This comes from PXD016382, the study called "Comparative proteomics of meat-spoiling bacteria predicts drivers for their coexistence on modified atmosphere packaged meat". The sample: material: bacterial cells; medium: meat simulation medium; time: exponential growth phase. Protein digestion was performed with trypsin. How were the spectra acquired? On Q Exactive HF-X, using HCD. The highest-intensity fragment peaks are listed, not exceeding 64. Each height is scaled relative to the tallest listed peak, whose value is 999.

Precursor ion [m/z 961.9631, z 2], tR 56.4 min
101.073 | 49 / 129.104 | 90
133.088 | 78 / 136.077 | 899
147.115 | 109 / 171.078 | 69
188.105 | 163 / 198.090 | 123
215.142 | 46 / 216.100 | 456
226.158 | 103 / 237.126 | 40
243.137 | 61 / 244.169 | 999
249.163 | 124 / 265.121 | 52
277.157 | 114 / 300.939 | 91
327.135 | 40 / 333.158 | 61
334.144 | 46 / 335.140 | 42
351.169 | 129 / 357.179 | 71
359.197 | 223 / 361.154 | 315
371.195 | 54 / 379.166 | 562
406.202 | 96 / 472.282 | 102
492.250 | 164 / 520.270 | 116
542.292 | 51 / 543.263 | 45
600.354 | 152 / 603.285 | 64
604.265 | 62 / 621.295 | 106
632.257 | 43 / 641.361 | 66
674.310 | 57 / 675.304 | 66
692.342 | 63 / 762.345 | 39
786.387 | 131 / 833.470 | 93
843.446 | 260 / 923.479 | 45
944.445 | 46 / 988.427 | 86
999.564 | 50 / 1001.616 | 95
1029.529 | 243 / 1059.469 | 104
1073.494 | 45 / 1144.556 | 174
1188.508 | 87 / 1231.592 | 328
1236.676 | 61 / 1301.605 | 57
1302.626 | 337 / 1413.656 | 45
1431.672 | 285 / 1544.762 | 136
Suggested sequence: NTYLEASDWGWQIDPK
Est. probability: 0.99
Modified residues: none
Monoisotopic mass: 1921.8846 Da
Precursor error: +14.0 ppm
Backbone bonds with an ion: 12 of 15
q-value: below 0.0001
Measured neutral mass: 1921.912 Da
Ions assigned:
101.073 | 49 = immonium Q / 129.104 | 90 = y1-H2O
133.088 | 78 = n/a / 136.077 | 899 = immonium Y
147.115 | 109 = y1 / 171.078 | 69 = n/a
188.105 | 163 = a2 / 198.090 | 123 = b2-H2O
215.142 | 46 = LE-CO internal / 216.100 | 456 = b2
226.158 | 103 = y2-H2O / 237.126 | 40 = TY-CO internal
243.137 | 61 = LE internal / 244.169 | 999 = y2
249.163 | 124 = YL-CO internal / 265.121 | 52 = TY internal
277.157 | 114 = YL internal / 300.939 | 91 = n/a
327.135 | 40 = n/a / 333.158 | 61 = n/a
334.144 | 46 = n/a / 335.140 | 42 = n/a
351.169 | 129 = a3 / 357.179 | 71 = QID internal
359.197 | 223 = y3 / 361.154 | 315 = b3-H2O
371.195 | 54 = n/a / 379.166 | 562 = b3
406.202 | 96 = YLE internal / 472.282 | 102 = y4
492.250 | 164 = b4 / 520.270 | 116 = n/a
542.292 | 51 = n/a / 543.263 | 45 = WQID internal
600.354 | 152 = n/a / 603.285 | 64 = b5-H2O
604.265 | 62 = b5-NH3 / 621.295 | 106 = b5
632.257 | 43 = n/a / 641.361 | 66 = n/a
674.310 | 57 = n/a / 675.304 | 66 = b6-NH3
692.342 | 63 = n/a / 762.345 | 39 = b7-NH3
786.387 | 131 = n/a / 833.470 | 93 = n/a
843.446 | 260 = y7 / 923.479 | 45 = n/a
944.445 | 46 = n/a / 988.427 | 86 = n/a
999.564 | 50 = n/a / 1001.616 | 95 = n/a
1029.529 | 243 = y8 / 1059.469 | 104 = n/a
1073.494 | 45 = n/a / 1144.556 | 174 = y9
1188.508 | 87 = n/a / 1231.592 | 328 = y10
1236.676 | 61 = n/a / 1301.605 | 57 = n/a
1302.626 | 337 = y11 / 1413.656 | 45 = y12-H2O
1431.672 | 285 = y12 / 1544.762 | 136 = y13